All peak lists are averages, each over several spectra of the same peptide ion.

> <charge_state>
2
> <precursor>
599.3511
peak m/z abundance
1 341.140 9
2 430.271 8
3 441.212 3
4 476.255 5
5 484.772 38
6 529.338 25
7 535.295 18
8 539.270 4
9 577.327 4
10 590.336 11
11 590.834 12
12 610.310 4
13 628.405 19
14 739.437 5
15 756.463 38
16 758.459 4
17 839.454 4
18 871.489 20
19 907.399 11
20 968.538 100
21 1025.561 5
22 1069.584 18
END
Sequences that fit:
1. KTPDQVVAIAR: very high, 99%
Formula: C52H92N16O16
Cleavages seen: 8 of 10
Peak annotations: PDQ internal at 341.14 | y4 at 430.27 | y9-NH3(2+) at 476.26 | y9(2+) at 484.77 | y5 at 529.34 | y10(2+) at 535.30 | PDQVV internal at 539.27 | prec-H2O(2+) at 590.34 | prec-NH3(2+) at 590.83 | PDQVVA internal at 610.31 | y6 at 628.41 | y7-NH3 at 739.44 | y7 at 756.46 | b8 at 839.45 | y8 at 871.49 | y9 at 968.54 | y10 at 1069.58

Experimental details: The sample under study is from Zea mays. Peptides were fragmented with CID.